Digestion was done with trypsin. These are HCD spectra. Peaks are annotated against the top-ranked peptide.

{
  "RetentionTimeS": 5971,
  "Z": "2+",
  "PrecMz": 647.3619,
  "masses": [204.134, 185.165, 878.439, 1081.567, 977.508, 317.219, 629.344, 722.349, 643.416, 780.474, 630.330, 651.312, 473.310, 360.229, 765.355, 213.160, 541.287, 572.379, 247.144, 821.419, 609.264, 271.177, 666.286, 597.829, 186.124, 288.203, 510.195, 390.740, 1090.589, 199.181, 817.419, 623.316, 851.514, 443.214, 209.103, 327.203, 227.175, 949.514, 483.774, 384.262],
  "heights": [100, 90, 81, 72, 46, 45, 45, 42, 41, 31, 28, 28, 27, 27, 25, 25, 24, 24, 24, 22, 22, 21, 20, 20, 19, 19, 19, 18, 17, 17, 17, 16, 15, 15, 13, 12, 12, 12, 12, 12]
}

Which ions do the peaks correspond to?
{"a2": 185.17, "y2-H2O": 186.12, "y2": 204.13, "int. AH": 209.10, "b2": 213.16, "y3": 317.22, "int. AVGV": 327.20, "y8++": 390.74, "b4": 443.21, "y5": 473.31, "y10++": 483.77, "y11++": 541.29, "y6": 572.38, "y12++": 597.83, "a6": 623.32, "y7": 643.42, "b6": 651.31, "b7": 722.35, "y8": 780.47, "b8": 821.42, "y9": 851.51, "b9": 878.44, "y10-NH3": 949.51, "b10": 977.51, "y11": 1081.57, "b11": 1090.59}

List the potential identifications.
- VIDDAHAVGVIGK	almost certain, 99%

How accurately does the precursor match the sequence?
The m/z should be 647.3617 in theory, so the error is +0.3 ppm.

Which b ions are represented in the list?
b2, b4, b6, b7, b8, b9, b10 and b11.

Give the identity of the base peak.
Peak at m/z 204.134, assigned y2: the last 2 residues (GK), charge 1+.

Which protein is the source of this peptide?
8-amino-7-oxononanoate synthase (bioF-1, Q8KB43), residues 224 to 236.